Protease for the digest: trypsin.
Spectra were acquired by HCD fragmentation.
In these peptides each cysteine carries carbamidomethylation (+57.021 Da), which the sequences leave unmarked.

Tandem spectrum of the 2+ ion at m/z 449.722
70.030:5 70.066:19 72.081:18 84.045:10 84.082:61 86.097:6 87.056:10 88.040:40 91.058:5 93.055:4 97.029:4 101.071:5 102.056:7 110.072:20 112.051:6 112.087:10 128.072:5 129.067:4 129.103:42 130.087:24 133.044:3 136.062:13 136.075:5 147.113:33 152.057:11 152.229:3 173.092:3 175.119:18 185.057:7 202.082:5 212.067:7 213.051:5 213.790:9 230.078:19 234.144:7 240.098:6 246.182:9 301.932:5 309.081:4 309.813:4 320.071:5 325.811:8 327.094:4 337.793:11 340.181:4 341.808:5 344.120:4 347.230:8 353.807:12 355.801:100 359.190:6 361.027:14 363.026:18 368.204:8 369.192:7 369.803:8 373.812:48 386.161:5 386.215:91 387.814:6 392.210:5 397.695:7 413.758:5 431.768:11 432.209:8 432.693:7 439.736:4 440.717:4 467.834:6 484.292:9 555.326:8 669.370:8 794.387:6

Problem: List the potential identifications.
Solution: DNNAHTVK
Conf.: 0.99
Competing matches: nothing close

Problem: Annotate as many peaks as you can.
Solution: 147.113 = y1, 246.182 = y2, 347.230 = y3, 484.292 = y4, 555.326 = y5, 669.370 = y6, 392.210 = y7 2+, 230.078 = b2, 344.120 = b3, 129.103 = y1-H2O, 130.087 = y1-NH3, 212.067 = b2-H2O, 213.051 = b2-NH3, 327.094 = b3-NH3, 88.040 = a1, 202.082 = a2, 440.717 = p-H2O 2+, 72.081 = imm. V, 84.082 = imm. K-NH3, 87.056 = imm. N, 110.072 = imm. H

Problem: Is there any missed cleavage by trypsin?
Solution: None were missed.

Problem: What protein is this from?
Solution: Exportin-6 (XPO6, Q96QU8), residues 350 to 357.